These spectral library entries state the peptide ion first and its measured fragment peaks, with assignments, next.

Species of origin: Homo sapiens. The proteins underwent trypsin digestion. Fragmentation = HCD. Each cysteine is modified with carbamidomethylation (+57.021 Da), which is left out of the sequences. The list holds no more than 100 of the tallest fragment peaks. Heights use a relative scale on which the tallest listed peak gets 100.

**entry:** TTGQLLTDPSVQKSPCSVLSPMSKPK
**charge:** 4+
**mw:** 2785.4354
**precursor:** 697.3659
Mass  Relative  annotation
101.071  37  imm(Q)
104.053  9  imm(M)
112.076  9
115.075  8
115.087  9
120.081  9
123.080  8
129.066  7
129.102  60  y1-H2O
130.050  7
130.086  69  y1-NH3
136.075  7
147.113  6  y1
157.060  7
157.097  39
159.076  9  internal-TG
159.112  7
169.061  16
173.129  6
175.072  7
175.107  69  a2
185.092  41  b2-H2O
186.087  50  internal-GQ
187.144  6
199.180  27  internal-LL-CO
203.065  9
203.102  66  b2
216.134  21  internal-KS
217.082  7  internal-TD
226.118  16
227.174  17  internal-LL
239.094  9
242.112  10  b3-H2O
244.166  39  y2
277.150  10
287.135  9  internal-TGQ
295.103  6
299.172  45  internal-GQL
312.154  6  internal-LTD-H2O
313.114  7
316.131  10  internal-SPM
330.167  6  internal-LTD
335.189  17  y6-H2O++
344.196  63  y6++
345.194  6
372.261  8  y3
379.172  7
379.216  7
387.711  24  y7++
388.181  23  b4
403.163  6  internal-SPMS
412.216  10  internal-PSVQ
444.224  30  internal-PMSK
445.233  9
459.290  10  y4
483.255  8  b5-H2O
491.767  7
501.263  19  b5
531.256  22
540.312  8  internal-PSVQK
590.333  17  y5
596.339  7  b6-H2O
607.330  10
614.346  10  b6
627.343  7  internal-PSVQKS
653.010  34  y18+++
665.843  9  y12++
668.362  7
687.384  100  y6
709.360  6  y13++
742.380  7
750.903  10
757.427  33
770.365  6
773.401  8  y14++
774.416  98  y7
797.392  7
815.412  6
828.921  10  y15-NH3++
830.421  26  b8
837.434  9  y15++
843.415  7
879.941  9
887.496  66  y8
892.437  6  b17-NH3++
930.483  9  y17++
935.461  7
979.016  100  y18++
982.531  6
986.571  7  y9
1036.520  17  y19++
1070.533  7
1073.597  9  y10
1087.046  8  y20++
1087.562  36
1088.034  6
1144.087  17
1330.666  20  y12
1417.704  9  y13
1548.813  6
Estimated probability: 0.99

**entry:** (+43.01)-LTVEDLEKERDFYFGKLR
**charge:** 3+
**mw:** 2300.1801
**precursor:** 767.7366
Mass  Relative  annotation
120.081  7  imm(F)
127.087  2
129.102  35  a1
136.076  8  imm(Y)
142.123  2
144.081  2
147.113  2
152.108  1
157.097  22  b1
173.129  16  internal-TV-CO
175.119  16  y1
183.113  2  internal-TV-H2O
183.150  1
185.093  2
186.124  2  internal-GK
187.144  5
197.129  7
201.124  9  internal-TV
213.125  2
215.139  10
226.120  2
229.119  4  internal-VE
230.151  3  a2
235.109  2
240.134  20  b2-H2O
245.078  2  internal-ED
257.163  2
258.145  19  b2
288.204  3  y2
296.197  4
304.164  2
312.192  2
332.163  1
339.203  10  b3-H2O
344.145  4  internal-VED
357.215  3  b3
383.193  2
439.220  2
445.194  2  internal-TVED
473.321  4  y4
531.289  2
540.268  2
567.644  2
601.327  6  y9++
605.984  2
620.388  4  y5
624.331  1
628.341  4
648.998  3  y15+++
665.848  4  y10++
682.021  6  y16+++
709.400  2
709.706  2
715.702  4  y17+++
719.033  2
721.388  3  y11-NH3++
729.896  19  y11++
753.400  3
759.423  2
771.403  2
783.453  2  y6
785.907  2  y12-NH3++
794.417  16  y12++
842.451  6  y13-NH3++
846.462  2
850.960  41  y13++
874.521  2
877.997  1
899.472  2  y14-H2O++
899.958  7  y14-NH3++
908.473  51  y14++
930.522  7  y7
943.476  2
945.527  2
952.035  2
955.487  2
955.976  2
963.989  16  y15-H2O++
965.147  1
972.994  100  y15++
977.994  2
992.509  2
1013.524  2  y16-H2O++
1014.014  6  y16-NH3++
1015.471  3
1016.565  2
1022.529  62  y16++
1027.534  3  y8-H2O
1045.553  6  y8
1051.039  2
1055.544  2
1064.047  3  b17++
1064.542  9  y17-NH3++
1069.031  2
1073.052  53  y17++
1078.042  5
1313.662  2  y10-NH3
1405.998  1
1441.740  2
1477.495  2
Estimated probability: 0.99